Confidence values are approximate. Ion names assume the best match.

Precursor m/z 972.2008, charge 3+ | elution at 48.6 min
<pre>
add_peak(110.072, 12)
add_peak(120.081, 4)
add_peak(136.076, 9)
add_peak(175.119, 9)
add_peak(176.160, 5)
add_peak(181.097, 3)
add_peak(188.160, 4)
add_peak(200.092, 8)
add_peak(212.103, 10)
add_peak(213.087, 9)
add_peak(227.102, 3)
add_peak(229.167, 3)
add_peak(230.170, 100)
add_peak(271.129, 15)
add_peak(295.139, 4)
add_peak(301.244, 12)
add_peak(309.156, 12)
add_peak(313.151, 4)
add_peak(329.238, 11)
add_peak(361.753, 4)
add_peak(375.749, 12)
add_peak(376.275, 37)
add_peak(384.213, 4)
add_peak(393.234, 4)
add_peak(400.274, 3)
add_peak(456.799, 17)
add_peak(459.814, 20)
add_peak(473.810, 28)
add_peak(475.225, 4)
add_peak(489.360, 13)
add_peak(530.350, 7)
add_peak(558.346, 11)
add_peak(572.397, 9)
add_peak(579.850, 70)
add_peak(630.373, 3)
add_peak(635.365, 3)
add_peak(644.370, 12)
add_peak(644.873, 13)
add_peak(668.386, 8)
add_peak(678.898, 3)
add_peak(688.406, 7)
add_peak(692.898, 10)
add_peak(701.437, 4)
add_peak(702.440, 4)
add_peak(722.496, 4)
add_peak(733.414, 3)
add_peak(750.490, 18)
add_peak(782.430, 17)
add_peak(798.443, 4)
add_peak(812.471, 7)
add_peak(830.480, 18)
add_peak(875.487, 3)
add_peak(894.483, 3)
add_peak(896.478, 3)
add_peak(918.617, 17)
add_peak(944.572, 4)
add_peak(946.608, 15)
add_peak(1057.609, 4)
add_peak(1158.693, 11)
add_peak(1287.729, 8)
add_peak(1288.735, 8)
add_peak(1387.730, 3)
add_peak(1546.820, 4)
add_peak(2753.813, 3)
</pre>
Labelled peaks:
230.170: whole tag
579.850: b6(2+)
376.275: y1
473.810: b4(2+)
830.480: y5-CH4SO
750.490: b2
918.617: a4
946.608: b4
644.873: b7(2+) M+1
489.360: y2
375.749: b2(2+)
644.370: b7(2+)
309.156: internal-PPN
1158.693: b6
692.898: b8(2+)
136.076: imm Y
572.397: y3-CH4SO
1288.735: b7 M+1
1287.729: b7
393.234: b1
798.443: b10(2+)
313.151: internal-NPT
701.437: y4-CH4SO
1057.609: y7-CH4SO
722.496: a2
295.139: internal-NPT-H2O
635.365: b7-H2O(2+)
894.483: y5
Match: [TMT6plex]-YK[TMT6plex]PVPDEPPNPTNIEEM[Oxidation]LK[TMT6plex]
Probability: 99%
Chemical formula: C123[13C]12H215N26[15N]3O39S
Calculated monoisotopic mass: 2913.5766 Da
Precursor error: +1.4 ppm
Explained intensity: 64%
Bond coverage: 10 of 18
Source protein: Tropomodulin-4 (Tmod4, Q9JLH8)
Observed mass: 2913.581 Da

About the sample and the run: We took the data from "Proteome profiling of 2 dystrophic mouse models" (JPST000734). Sample: Mus musculus. Sample details: strain: C57BL/6 background; material: tibialis anterior muscle; health: mixed: healthy and Duchenne muscular dystrophy models; multiplexed genotypes: wild type, mdx, mdx52 (3 mice each); fraction: IEF fraction 52. The digest was prepared with trypsin. The spectra come from Q Exactive, and fragmentation was by HCD.